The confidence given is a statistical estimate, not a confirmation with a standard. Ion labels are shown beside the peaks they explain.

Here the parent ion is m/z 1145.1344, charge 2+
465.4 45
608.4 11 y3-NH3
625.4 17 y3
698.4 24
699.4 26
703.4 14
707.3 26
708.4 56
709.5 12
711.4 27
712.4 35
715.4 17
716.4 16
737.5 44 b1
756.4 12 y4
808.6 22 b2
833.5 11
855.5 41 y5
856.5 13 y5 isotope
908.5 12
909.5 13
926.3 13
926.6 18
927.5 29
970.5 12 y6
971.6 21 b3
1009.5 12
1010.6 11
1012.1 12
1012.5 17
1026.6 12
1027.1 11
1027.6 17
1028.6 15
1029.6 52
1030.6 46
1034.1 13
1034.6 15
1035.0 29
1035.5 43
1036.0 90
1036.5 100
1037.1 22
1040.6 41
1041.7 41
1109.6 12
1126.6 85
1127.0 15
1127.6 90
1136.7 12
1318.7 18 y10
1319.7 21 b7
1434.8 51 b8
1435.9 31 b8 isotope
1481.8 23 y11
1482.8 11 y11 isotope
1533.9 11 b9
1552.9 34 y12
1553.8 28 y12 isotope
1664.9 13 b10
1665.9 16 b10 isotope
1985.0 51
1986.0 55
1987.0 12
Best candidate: (itraq8)-K(itraq8)AYGGAYDVMSSK(itraq8)
Estimated confidence: 0.99
Could also be: none close
Mods: an iTRAQ 8-plex tag on the N-terminus, an iTRAQ 8-plex tag on K1 and an iTRAQ 8-plex tag on K13 | Formula: C81[13C]21H165N24[15N]3O29S | Calculated monoisotopic mass: 2288.2603 Da | Explained intensity: 25% | Protein: Propionyl-CoA carboxylase beta chain, mitochondrial (PCCB, P05166) | Protein positions: 433-445 | Taxon: Homo sapiens

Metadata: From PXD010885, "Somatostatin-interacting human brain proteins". Species sampled: Homo sapiens. Affinity capture interactome study identifying human brain proteins that bind somatostatin. Biotinylated SST28, SST14 and a truncated control peptide (SST14Δ7–10) were used as baits on streptavidin beads with frontal lobe extracts from three non-dementia brains; eluates were iTRAQ 8-plex labelled and pooled for relative quantitation. Streptavidin bead capture with biotinylated SST baits, acidic elution, TCEP reduction, 4-vinylpyridine alkylation, trypsin digestion, iTRAQ 8-plex labelling, pooled; C18 or high pH fractionation; nanoLC C18 on Orbitrap Fusion, SPS-MS3 (CID MS2, HCD MS3). Proteins were digested with trypsin. Instrument: Orbitrap Fusion ETD (fragmentation by CID). Fragment m/z values are accurate only to about 0.5.